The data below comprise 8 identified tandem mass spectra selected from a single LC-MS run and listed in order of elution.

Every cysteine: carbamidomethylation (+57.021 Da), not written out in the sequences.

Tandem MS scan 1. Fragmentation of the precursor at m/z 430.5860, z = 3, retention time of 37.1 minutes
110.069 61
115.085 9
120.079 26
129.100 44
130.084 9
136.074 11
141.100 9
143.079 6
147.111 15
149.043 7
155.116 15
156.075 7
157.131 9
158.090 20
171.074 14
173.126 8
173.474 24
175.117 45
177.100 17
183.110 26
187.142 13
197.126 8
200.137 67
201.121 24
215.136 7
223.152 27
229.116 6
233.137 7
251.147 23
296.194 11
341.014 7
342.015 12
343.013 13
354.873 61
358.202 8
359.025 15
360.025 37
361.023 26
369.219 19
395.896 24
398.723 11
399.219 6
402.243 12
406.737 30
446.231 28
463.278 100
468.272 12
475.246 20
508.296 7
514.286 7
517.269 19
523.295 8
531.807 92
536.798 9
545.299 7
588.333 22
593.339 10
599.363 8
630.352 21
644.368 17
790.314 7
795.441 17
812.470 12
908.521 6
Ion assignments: 175.117 y1 +R | 369.219 y3 +PP | 812.470 y7 | 406.737 y7 2+ | 463.278 y8 2+ +L | 531.807 y9 2+ +H | 354.873 y9 3+ | 158.090 y1-NH3 | 508.296 y4-NH3 | 795.441 y7-NH3 | 908.521 y8-NH3 | 523.295 y9-NH3 2+ | 200.137 a2 | 110.069 imm H
Leading candidate: NIHLSSIRPPR
Estimated confidence: high
Modified residues: none
Theoretical neutral mass: 1288.7364 Da
Backbone bonds with an ion: 5 of 10
Residues the ladder does not order: N1-I2, S5-R8

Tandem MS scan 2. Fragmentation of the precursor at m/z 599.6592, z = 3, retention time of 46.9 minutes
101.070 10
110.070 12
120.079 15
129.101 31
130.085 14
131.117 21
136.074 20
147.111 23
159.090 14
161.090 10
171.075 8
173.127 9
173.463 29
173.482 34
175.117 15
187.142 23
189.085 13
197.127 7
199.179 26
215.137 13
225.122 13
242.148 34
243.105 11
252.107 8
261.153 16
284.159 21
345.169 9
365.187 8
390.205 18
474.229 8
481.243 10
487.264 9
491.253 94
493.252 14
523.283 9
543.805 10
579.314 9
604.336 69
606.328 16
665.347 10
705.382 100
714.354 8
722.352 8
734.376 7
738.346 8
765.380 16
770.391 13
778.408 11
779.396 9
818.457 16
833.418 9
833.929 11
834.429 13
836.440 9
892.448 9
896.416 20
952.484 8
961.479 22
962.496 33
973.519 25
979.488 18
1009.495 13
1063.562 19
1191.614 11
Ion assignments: 175.117 y1 +R | 390.205 y3 +NT | 491.253 y4 +T | 604.336 y5 +I | 705.382 y6 +T | 818.457 y7 +L | 1063.562 y10 +TGS | 1191.614 y11 +Q | 778.408 y14 2+ +LNH | 242.148 b2 +LQ | 606.328 b5 +LNH | 892.448 b8 +QTG | 979.488 b9 +S | 474.229 y4-NH3 | 523.283 y10-H2O 2+ | 833.929 y15-NH3 2+ | 225.122 b2-NH3 | 961.479 b9-H2O | 481.243 b9-H2O 2+ | 187.142 internal LT-CO | 197.127 internal LT-H2O | 215.137 internal LT | 252.107 internal NH | 365.187 internal LNH | 101.070 imm Q | 110.070 imm H | 834.429 y15-NH3 2+ isotope
Leading candidate: LQLNHQTGSLTITNTR
Estimated confidence: high
Modified residues: none
Theoretical neutral mass: 1795.9541 Da
Backbone bonds with an ion: 10 of 15
Residues the ladder does not order: L1-Q2, L3-H5, T7-G8, N14-T15

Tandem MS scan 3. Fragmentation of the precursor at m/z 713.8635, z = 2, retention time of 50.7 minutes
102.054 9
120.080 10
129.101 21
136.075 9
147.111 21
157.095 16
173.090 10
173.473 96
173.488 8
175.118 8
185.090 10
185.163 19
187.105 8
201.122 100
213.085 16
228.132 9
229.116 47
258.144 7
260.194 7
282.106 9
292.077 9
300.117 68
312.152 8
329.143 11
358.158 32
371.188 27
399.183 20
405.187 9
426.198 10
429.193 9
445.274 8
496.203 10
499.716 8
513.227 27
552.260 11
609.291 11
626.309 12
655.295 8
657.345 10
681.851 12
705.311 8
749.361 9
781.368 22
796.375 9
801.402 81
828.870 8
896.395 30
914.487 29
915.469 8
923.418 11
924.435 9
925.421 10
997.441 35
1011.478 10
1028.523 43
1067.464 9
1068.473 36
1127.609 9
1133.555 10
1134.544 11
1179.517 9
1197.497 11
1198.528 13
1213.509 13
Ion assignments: 147.111 y1 +K | 260.194 y2 +I | 445.274 y4 +AN | 657.345 y6 +PD | 801.402 y8 +SG | 914.487 y9 +I | 1028.523 y10 +N | 1127.609 y11 +V | 185.090 b2 +SP | 300.117 b3 +D | 399.183 b4 +V | 513.227 b5 +N | 626.309 b6 +I | 129.101 y1-H2O | 282.106 b3-H2O | 496.203 b5-NH3 | 609.291 b6-NH3 | 157.095 a2 | 371.188 a4 | 258.144 internal ISG | 312.152 internal PDV | 329.143 internal DVN
Leading candidate: SPDVNISGPDANIK
Estimated confidence: high
Modified residues: none
Theoretical neutral mass: 1425.7100 Da
Backbone bonds with an ion: 9 of 13
Residues the ladder does not order: S1-P2, S7-G8, P9-D10, A11-N12

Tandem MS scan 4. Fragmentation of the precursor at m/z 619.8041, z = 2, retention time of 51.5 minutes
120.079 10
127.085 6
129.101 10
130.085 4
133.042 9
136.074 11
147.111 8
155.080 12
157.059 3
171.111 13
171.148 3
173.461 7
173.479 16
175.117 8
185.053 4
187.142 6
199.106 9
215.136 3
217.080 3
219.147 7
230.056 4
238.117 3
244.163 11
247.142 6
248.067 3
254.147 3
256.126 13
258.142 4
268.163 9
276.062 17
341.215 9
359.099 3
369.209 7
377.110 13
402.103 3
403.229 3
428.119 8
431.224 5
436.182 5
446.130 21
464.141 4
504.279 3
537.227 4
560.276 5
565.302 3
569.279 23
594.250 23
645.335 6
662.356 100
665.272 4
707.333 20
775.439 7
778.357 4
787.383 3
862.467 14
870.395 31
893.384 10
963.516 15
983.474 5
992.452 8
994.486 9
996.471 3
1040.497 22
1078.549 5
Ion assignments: 147.111 y1 +K | 436.182 y3 +CE | 537.227 y4 +T | 594.250 y5 +G | 707.333 y6 +L | 870.395 y7 +Y | 983.474 y8 +L | 1040.497 y9 +G | 569.279 y10 2+ +P | 199.106 b2 +TP | 256.126 b3 +G | 369.209 b4 +L | 129.101 y1-H2O | 130.085 y1-NH3 | 258.142 y2-H2O | 560.276 y10-H2O 2+ | 238.117 b3-H2O | 171.111 a2 | 341.215 a4 | 268.163 internal PGL | 431.224 internal PGLY | 133.042 imm C(cam) | 136.074 imm Y
Leading candidate: TPGLYLGTCEK
Estimated confidence: fairly high
Modified residues: only the fixed ones
Theoretical neutral mass: 1237.6013 Da
Backbone bonds with an ion: 9 of 10
Residues the ladder does not order: C9-E10

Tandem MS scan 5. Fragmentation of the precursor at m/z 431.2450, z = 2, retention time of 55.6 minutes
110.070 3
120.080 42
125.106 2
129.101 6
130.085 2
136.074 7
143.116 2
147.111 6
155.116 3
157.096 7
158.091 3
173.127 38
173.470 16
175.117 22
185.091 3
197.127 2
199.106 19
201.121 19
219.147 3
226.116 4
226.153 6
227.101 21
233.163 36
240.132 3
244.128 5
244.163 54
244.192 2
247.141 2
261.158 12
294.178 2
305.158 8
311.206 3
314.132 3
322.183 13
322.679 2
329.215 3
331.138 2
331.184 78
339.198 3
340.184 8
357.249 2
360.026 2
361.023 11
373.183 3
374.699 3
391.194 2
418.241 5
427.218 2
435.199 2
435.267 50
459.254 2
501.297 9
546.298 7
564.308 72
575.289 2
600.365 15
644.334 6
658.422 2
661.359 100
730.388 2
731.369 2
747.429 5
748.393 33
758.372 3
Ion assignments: 175.117 y1 +R | 322.183 y2 +F | 435.267 y3 +L | 564.308 y4 +E | 661.359 y5 +P | 331.184 y5 2+ | 748.393 y6 +S | 374.699 y6 2+ | 201.121 b2 +IS | 427.218 b4 +PE | 158.091 y1-NH3 | 305.158 y2-NH3 | 418.241 y3-NH3 | 546.298 y4-H2O | 644.334 y5-NH3 | 731.369 y6-NH3 | 173.127 a2 | 157.096 internal SP-CO | 185.091 internal SP | 199.106 internal PE-CO | 227.101 internal PE | 314.132 internal SPE | 340.184 internal PEL | 120.080 imm F
Leading candidate: ISPELFR
Estimated confidence: high
Modified residues: none
Theoretical neutral mass: 860.4756 Da
Backbone bonds with an ion: 6 of 6
Residues the ladder does not order: none
Likely interfering peptide: LFVGSIPK, charge 2, m/z 430.77; its peaks: 147.111 y1 | 244.163 y2 | 261.158 b2 | 357.249 y3 | 501.297 y5 | 600.365 y6 | 747.429 y7

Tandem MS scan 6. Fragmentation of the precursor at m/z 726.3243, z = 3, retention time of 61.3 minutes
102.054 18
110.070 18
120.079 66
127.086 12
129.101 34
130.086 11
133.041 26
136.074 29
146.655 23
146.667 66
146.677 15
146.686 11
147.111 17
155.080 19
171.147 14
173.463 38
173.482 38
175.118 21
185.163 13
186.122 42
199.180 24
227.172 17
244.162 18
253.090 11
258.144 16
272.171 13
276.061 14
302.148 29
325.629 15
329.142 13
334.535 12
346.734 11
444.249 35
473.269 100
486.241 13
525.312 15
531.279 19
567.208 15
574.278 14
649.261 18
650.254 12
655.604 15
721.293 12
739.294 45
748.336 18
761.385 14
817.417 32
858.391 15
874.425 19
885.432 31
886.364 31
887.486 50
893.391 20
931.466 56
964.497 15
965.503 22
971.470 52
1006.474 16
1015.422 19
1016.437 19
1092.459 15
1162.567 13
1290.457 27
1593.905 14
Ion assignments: 147.111 y1 +K | 473.269 y4 +PTQ | 887.486 y8 | 444.249 y8 2+ | 1162.567 y10 +CD | 253.090 b2 +HD | 567.208 b5 +GQE | 739.294 b7 +TA | 886.364 b8 +F | 1015.422 b9 +E | 1290.457 b11 +CD | 129.101 y1-H2O | 130.086 y1-NH3 | 258.144 y2-NH3 | 650.254 b6-H2O | 325.629 b6-H2O 2+ | 721.293 b7-H2O | 302.148 internal PGF | 102.054 imm E | 110.070 imm H | 120.079 imm F | 133.041 imm C(cam)
Leading candidate: HDGQETAFECDPGFIPTQK
Estimated confidence: fairly high
Modified residues: only the fixed ones
Theoretical neutral mass: 2175.9531 Da
Backbone bonds with an ion: 8 of 18
Residues the ladder does not order: H1-D2, G3-E5, T6-A7, C10-D11, P12-I15, P16-Q18

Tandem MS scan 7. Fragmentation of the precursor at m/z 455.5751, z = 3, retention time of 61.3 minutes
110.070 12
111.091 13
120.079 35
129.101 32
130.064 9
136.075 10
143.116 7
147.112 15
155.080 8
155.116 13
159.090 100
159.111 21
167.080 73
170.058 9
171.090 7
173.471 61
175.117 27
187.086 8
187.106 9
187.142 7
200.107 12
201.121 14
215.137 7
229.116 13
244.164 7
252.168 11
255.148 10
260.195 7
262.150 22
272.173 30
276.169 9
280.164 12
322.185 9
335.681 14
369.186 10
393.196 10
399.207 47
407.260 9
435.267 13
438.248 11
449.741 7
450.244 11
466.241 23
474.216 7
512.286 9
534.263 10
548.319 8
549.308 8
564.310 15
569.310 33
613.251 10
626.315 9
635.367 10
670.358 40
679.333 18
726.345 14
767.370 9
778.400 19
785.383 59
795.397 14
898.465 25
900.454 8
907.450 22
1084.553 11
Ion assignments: 175.117 y1 +R | 322.185 y2 +F | 435.267 y3 +L | 564.310 y4 +E | 679.333 y5 +D | 778.400 y6 +V | 907.450 y7 +E | 626.315 y10 2+ +TDK | 215.137 b2 +LT | 187.142 a2 | 120.079 imm F
Leading candidate: LTDKEVDELFR
Estimated confidence: high
Modified residues: none
Theoretical neutral mass: 1363.6983 Da
Backbone bonds with an ion: 9 of 10
Residues the ladder does not order: D3-K4

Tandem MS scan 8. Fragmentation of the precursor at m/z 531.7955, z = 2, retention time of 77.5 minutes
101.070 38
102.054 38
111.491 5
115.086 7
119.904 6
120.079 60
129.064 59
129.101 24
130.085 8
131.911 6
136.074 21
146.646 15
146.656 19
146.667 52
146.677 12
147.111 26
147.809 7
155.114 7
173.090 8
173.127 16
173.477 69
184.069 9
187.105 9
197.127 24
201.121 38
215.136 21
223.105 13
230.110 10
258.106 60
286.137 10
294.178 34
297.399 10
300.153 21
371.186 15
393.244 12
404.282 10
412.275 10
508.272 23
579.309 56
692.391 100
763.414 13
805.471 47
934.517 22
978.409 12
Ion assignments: 147.111 y1 +K | 294.178 y2 +F | 393.244 y3 +V | 508.272 y4 +D | 579.309 y5 +A | 692.391 y6 +L | 805.471 y7 +I | 934.517 y8 +E | 129.064 b2 +GA | 258.106 b3 +E | 371.186 b4 +I | 129.101 y1-H2O | 130.085 y1-NH3 | 101.070 a2 | 230.110 a3 | 286.137 internal ADV | 300.153 internal LAD | 102.054 imm E | 120.079 imm F
Leading candidate: GAEILADVFK
Estimated confidence: high
Modified residues: none
Theoretical neutral mass: 1061.5757 Da
Backbone bonds with an ion: 8 of 9
Residues the ladder does not order: G1-A2

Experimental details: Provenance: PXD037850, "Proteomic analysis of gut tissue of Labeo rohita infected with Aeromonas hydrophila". Sample source (organism): Labeo rohita. Experimental condition: material: intestine tissue; treatment: vehicle (PBS injection); time: 48 hours post infection. Digest: trypsin. The peptide ions were fragmented by HCD; the mass spectrometer was Orbitrap Fusion.